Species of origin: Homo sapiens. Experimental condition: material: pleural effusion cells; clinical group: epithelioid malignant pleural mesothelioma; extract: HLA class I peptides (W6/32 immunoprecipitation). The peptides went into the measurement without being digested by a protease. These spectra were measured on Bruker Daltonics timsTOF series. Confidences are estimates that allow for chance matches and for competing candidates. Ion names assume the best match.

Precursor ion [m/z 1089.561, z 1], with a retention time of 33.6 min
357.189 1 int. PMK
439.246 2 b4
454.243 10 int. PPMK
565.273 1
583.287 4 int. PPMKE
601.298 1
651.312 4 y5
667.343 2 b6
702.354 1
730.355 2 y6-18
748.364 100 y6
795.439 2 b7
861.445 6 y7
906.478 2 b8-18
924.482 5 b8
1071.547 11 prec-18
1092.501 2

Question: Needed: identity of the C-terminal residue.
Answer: F = phenylalanine.

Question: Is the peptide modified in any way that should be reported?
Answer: No.

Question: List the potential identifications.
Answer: EVIPPMKEF
Match confidence: confident, 99%
Close rivals: none found

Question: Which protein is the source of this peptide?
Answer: NADH dehydrogenase [ubiquinone] 1 beta subcomplex subunit 6 (NDUFB6, O95139), residues 115 to 123.